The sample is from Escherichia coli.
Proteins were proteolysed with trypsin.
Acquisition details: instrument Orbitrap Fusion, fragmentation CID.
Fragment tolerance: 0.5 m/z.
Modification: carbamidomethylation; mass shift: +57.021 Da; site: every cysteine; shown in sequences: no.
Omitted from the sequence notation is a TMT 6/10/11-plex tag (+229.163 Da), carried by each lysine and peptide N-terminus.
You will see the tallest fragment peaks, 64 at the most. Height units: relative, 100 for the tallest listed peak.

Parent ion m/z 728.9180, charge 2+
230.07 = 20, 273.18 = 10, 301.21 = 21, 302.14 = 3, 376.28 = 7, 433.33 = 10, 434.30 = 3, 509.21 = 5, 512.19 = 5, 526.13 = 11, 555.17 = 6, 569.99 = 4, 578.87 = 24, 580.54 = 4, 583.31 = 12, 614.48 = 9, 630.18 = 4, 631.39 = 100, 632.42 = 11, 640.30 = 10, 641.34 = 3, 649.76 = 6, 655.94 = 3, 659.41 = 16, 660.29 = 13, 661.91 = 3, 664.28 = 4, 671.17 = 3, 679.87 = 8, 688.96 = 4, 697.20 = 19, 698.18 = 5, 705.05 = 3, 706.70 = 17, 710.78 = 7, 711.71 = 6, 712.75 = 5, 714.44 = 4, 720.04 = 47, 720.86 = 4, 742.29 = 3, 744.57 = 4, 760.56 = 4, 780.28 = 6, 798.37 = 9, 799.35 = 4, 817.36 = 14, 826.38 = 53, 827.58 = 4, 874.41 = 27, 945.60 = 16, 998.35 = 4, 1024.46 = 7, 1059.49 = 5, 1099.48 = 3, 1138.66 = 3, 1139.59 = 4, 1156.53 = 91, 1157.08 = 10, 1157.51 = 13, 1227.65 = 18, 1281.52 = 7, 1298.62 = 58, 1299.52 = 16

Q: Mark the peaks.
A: y1 = 376.28, y2 = 433.33, y4 = 631.39, y6 = 817.36, y7 = 874.41, y8 = 945.60, y9 = 1059.49, y10 = 1156.53, y10++ = 578.87, b1 = 301.21, b3 = 512.19, b4 = 583.31, b5 = 640.30, b6 = 697.20, b7 = 826.38, b9 = 1024.46, y10-H2O = 1138.66, y10-NH3 = 1139.59, a1 = 273.18, a7 = 798.37, prec-H2O++ = 720.04, y2 M+1 = 434.30, y4 M+1 = 632.42, b5 M+1 = 641.34, b6 M+1 = 698.18

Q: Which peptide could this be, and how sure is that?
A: APNAGGEPTGK
Confidence: 0.99

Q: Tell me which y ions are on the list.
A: y1, y2, y4, y6, y7, y8, y9 and y10.